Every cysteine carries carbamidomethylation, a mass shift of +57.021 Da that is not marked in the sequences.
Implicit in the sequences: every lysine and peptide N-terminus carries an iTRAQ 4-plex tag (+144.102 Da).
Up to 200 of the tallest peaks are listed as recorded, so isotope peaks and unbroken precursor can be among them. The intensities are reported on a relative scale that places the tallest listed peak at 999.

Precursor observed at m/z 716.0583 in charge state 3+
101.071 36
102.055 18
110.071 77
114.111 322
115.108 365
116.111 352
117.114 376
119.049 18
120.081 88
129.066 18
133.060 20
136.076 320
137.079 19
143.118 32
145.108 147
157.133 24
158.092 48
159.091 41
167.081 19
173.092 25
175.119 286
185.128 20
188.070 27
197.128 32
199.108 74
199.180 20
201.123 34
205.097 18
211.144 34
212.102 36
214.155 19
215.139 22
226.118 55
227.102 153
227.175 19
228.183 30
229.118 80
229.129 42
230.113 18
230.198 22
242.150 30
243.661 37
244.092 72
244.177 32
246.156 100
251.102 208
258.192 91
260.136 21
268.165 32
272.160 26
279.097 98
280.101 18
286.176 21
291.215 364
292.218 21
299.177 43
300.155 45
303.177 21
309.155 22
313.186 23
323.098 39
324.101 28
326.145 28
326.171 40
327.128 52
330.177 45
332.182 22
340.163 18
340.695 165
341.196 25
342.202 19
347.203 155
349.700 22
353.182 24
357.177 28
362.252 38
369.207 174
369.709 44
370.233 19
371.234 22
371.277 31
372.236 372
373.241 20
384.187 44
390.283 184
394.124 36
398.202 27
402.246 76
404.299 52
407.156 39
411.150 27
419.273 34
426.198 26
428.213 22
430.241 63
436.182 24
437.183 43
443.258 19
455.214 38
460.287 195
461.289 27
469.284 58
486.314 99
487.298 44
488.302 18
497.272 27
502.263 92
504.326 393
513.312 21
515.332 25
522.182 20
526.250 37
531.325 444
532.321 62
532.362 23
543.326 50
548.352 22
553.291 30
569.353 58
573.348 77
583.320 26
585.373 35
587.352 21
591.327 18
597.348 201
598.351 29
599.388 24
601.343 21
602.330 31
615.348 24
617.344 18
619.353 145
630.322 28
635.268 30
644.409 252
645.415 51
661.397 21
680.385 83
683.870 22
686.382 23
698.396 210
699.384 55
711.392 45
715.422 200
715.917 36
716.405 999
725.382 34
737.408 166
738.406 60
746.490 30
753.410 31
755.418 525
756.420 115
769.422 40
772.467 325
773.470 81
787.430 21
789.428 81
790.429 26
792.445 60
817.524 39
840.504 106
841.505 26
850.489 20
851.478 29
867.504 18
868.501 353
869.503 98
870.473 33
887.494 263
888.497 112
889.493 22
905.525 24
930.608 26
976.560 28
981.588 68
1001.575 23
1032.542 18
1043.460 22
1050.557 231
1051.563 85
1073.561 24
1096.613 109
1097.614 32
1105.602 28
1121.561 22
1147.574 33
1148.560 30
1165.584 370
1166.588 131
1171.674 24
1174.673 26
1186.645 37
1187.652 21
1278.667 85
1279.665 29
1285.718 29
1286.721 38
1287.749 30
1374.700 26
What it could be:
- LNPQTGLIDYDQLALTAR [confident]
Monoisotopic mass: 2145.1552 Da | Precursor error: -1.0 ppm | Cleavages seen: 17 of 17 | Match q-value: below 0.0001 | Protein match: Serine hydroxymethyltransferase, mitochondrial (Shmt2, Q9CZN7) | Measured neutral mass: 2145.153 Da | Residues the ladder does not order: none
Assigned peaks:
ion	m/z
imm. Q	101.07
reporter ion	114.11
reporter ion	115.11
reporter ion	116.11
reporter ion	117.11
imm. Y	136.08
imm. Y isotope	137.08
tag ion	145.11
int. LA-CO	157.13
y1-NH3	158.09
int. TA	173.09
y1	175.12
int. LA	185.13
int. LT-H2O	197.13
int. LI-CO	199.18
int. ID-CO	201.12
int. NP	212.10
int. QL-CO	214.16
int. LT	215.14
int. PQ	226.12
int. LI	227.18
int. ID	229.12
y2-NH3	229.13
int. QT	230.11
a1	230.20
int. QL	242.15
int. DQ	244.09
y2	246.16
int. DY-CO	251.10
b1	258.19
int. ALT-H2O	268.17
int. TGL	272.16
int. DY	279.10
int. DY isotope	280.10
int. ALT	286.18
int. QLA	313.19
y3-NH3	330.18
int. NPQ	340.16
int. LID	342.20
y3	347.20
int. DQL	357.18
b2	372.24
b2 isotope	373.24
int. PQTG	384.19
int. DYD	394.12
int. YDQ	407.16
int. DQLA	428.21
y4-NH3	443.26
y4	460.29
y4 isotope	461.29
b3	469.28
int. PQTGL	497.27
y5-H2O	513.31
int. DYDQ	522.18
y5	531.33
a4	569.35
b4	597.35
b4 isotope	598.35
y6	644.41
y6 isotope	645.42
b5-H2O	680.39
b5	698.40
b6-H2O	737.41
b6-H2O isotope	738.41
b6	755.42
b6 isotope	756.42
y7	772.47
y7 isotope	773.47
a7	840.50
a7 isotope	841.51
b7-H2O	850.49
b7-NH3	851.48
b7	868.50
b7 isotope	869.50
y8-NH3	870.47
y8	887.49
y8 isotope	888.50
y8 2nd isotope	889.49
b8	981.59
y9-H2O	1032.54
y9	1050.56
y9 isotope	1051.56
b9	1096.61
b9 isotope	1097.61
y10-H2O	1147.57
y10-NH3	1148.56
y10	1165.58
y10 isotope	1166.59
y11	1278.67
y11 isotope	1279.67
b11	1374.70

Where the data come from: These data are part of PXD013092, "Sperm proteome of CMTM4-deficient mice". The sample derives from Mus musculus. Sample details: material: sperm; itraq mix: Cmtm4 knockout and wild type. Protease: trypsin. Data acquired on Q Exactive.